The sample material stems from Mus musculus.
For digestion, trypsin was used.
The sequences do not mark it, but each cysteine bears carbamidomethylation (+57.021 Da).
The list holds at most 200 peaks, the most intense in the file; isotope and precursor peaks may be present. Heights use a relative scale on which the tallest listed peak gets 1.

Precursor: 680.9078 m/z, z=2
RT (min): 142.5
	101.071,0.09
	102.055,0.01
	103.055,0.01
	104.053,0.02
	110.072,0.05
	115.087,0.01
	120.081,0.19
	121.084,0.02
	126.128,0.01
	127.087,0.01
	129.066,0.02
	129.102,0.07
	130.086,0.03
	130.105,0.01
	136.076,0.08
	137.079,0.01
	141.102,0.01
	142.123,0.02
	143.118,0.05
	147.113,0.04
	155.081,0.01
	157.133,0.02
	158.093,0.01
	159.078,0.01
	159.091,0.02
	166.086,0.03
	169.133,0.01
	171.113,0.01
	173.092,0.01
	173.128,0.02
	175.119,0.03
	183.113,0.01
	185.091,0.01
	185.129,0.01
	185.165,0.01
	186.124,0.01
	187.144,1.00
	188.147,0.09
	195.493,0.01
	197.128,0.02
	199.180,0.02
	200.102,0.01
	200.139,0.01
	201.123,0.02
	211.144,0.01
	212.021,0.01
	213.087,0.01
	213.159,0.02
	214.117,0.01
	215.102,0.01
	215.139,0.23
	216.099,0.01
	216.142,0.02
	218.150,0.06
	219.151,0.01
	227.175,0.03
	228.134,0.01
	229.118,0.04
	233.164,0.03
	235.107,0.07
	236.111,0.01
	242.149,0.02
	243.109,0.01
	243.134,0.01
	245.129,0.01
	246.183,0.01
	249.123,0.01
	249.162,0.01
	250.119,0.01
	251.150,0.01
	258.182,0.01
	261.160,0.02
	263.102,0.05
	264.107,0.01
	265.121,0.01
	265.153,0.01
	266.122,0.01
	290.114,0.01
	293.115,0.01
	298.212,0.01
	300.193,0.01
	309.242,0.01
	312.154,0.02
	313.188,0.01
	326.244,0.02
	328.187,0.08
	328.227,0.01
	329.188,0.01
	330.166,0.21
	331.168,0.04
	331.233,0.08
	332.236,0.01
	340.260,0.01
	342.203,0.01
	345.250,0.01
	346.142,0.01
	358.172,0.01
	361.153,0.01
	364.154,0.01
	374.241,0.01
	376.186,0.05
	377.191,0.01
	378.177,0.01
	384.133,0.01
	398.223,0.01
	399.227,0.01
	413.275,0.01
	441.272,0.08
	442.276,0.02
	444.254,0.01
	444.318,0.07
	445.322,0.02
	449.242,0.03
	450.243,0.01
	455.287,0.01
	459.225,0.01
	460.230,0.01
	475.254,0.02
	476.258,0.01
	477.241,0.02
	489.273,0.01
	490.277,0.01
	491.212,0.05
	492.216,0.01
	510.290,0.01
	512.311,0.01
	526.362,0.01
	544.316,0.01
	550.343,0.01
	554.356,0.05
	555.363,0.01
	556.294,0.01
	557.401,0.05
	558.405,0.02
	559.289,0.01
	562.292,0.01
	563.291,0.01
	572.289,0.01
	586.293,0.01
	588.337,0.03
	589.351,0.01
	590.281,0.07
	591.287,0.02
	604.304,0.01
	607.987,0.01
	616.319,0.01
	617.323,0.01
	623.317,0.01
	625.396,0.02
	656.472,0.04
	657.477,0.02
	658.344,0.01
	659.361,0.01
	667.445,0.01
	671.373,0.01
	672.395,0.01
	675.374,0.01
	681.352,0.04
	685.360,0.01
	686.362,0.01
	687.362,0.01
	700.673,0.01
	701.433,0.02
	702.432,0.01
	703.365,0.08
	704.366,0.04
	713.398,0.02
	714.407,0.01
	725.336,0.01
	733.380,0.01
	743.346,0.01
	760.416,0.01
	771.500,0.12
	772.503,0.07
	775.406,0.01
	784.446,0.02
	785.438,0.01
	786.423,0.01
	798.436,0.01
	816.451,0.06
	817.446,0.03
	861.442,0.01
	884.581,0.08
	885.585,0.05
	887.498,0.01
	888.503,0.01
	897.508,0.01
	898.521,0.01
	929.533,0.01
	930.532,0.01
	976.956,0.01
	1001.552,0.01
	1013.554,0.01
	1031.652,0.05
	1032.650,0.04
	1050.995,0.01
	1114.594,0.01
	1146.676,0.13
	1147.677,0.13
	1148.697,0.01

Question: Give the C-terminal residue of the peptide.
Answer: Lysine (K)

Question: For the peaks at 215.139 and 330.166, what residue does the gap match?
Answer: The gap comes to 115.027. The residue that fits is aspartate (D), residue mass 115.027.

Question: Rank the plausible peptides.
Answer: TLDFIDVLLLAK [almost certain, 99%]

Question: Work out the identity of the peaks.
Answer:
- y1, 147.11
- y2, 218.15
- y3, 331.23
- y4, 444.32
- y5, 557.40
- y6, 656.47
- y7, 771.50
- y8, 884.58
- y9, 1031.65
- y10, 1146.68
- b2, 215.14
- b3, 330.17
- y1-H2O, 129.10
- y1-NH3, 130.09
- y2-H2O, 200.14
- y2-NH3, 201.12
- b2-H2O, 197.13
- b3-H2O, 312.15
- b4-H2O, 459.23
- a2, 187.14
- precursor-NH3²⁺, 672.40
- internal LA-CO, 157.13
- internal LA, 185.13
- internal VL-CO, 185.17
- internal LL-CO, 199.18
- internal VL, 213.16
- internal DV, 215.10
- internal LL, 227.18
- internal LD, 229.12
- internal FI-CO, 233.16
- internal DF-CO, 235.11
- internal FI, 261.16
- internal DF, 263.10
- internal LLA, 298.21
- internal VLL, 326.24
- internal IDV, 328.19
- internal LLL, 340.26
- internal LDF, 376.19
- internal IDVL, 441.27
- internal FIDV, 475.25
- internal LDFI, 489.27
- internal DFID, 491.21
- F immonium, 120.08
- F immonium iso1, 121.08
- y1-H2O iso1, 130.11
- a2 iso1, 188.15
- b2 iso1, 216.14
- y2 iso1, 219.15
- internal DF-CO iso1, 236.11
- internal DF iso1, 264.11
- internal IDV iso1, 329.19
- b3 iso1, 331.17
- y3 iso1, 332.24
- internal LDF iso1, 377.19
- internal IDVL iso1, 442.28
- y4 iso1, 445.32
- internal FIDV iso1, 476.26
- internal DFID iso1, 492.22
- y5 iso1, 558.41
- y6 iso1, 657.48
- y7 iso1, 772.50
- y8 iso1, 885.59
- y9 iso1, 1032.65
- y10 iso1, 1147.68